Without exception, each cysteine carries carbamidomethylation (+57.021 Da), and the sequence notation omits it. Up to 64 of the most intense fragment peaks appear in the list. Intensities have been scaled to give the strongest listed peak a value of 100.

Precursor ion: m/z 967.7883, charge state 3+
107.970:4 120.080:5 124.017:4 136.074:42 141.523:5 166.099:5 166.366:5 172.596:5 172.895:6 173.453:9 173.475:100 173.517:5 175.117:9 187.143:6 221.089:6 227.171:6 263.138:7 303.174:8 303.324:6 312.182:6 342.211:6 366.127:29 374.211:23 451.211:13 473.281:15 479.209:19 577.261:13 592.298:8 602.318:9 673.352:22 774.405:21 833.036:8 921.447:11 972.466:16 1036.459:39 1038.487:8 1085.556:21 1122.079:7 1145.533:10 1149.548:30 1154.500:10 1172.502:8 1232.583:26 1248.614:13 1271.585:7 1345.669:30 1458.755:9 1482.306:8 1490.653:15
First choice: SVDELTHSTNSVYGYVLDM[+15.9949]TAEVAQR, high, 90%
Mods: oxidation on M19
Chemical formula: C123H193N33O46S
Calculated monoisotopic mass: 2900.3498 Da
Intensity explained: 42%
Cleavages seen: 12 of 25
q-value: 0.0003
Source protein: Fibrinogen beta chain (H4Q32_005524, A0ABQ8N0V5)
Measured neutral mass: 2900.343 Da
Stretches of unproven order: S1-G14
Peak identities: immonium Y 136.074 | y1 175.117 | y2 303.174 | y3 374.211 | y4 473.281 | b11-H2O^2 577.261 | y5 602.318 | y6 673.352 | y7 774.405 | y8 921.447 | y9-CH4SO 972.466 | y9 1036.459 | y10 1149.548 | b11-NH3 1154.500 | y11 1248.614 | b14 1490.653

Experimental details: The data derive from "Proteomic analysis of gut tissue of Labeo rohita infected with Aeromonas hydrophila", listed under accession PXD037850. The sample derives from Labeo rohita. Sample details: material: intestine tissue; treatment: vehicle (PBS injection); time: 48 hours post infection. The peptides result from digestion with trypsin. Spectra were recorded on Orbitrap Fusion using HCD fragmentation.